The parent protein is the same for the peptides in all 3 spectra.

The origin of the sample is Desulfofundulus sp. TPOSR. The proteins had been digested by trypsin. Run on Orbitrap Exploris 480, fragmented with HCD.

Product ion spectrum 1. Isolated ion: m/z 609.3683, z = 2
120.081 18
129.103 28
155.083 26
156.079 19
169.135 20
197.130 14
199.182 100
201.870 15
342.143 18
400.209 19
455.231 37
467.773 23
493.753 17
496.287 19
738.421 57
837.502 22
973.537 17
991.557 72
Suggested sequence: IIGPVGLLIGEH (almost certain)
Ions assigned:
155.08  int. GP
156.08  y1
169.14  int. PV-CO
197.13  int. PV
199.18  a2
342.14  y3
455.23  y4
467.77  y9++
496.29  y10++
738.42  y7
837.50  y8
973.54  y10-H2O
991.56  y10

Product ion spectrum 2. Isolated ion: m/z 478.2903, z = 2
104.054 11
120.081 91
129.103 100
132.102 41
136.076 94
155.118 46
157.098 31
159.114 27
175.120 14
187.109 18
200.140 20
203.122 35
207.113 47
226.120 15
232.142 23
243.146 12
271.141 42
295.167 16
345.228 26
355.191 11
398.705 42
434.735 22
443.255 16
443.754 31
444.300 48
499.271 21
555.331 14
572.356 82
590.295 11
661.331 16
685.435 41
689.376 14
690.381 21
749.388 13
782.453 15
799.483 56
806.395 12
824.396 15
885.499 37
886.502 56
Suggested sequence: GVNLQVIGR (almost certain)
Ions assigned:
129.10  a2
157.10  b2
175.12  y1
232.14  y2
243.15  a3
271.14  b3
345.23  y3
444.30  y4
555.33  y5-NH3
572.36  y5
685.44  y6
782.45  y7-NH3
799.48  y7

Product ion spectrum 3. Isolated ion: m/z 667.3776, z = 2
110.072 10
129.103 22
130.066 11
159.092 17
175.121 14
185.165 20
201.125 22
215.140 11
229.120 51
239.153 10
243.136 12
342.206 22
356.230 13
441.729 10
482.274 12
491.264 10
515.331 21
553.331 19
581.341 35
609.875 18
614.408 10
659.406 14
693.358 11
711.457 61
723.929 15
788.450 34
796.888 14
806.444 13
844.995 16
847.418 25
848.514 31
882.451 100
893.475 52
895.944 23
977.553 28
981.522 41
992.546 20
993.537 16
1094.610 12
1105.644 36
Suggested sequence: VELVSLEELFR (almost certain)
Ions assigned:
175.12  y1
201.13  a2
229.12  b2
342.21  b3
693.36  y5
788.45  y6-H2O
806.44  y6
893.48  y7
992.55  y8
1105.64  y9

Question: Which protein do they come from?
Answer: D-3-phosphoglycerate dehydrogenase (SAMN02745219_03140, A0A1M6LFM6, Desulfofundulus thermosubterraneus).

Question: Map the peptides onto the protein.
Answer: GVNLQVIGR (63-71), VELVSLEELFR (184-194), IIGPVGLLIGEH (466-477).

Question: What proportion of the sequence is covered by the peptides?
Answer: The coverage comes to 32 of 527 residues, or 6%.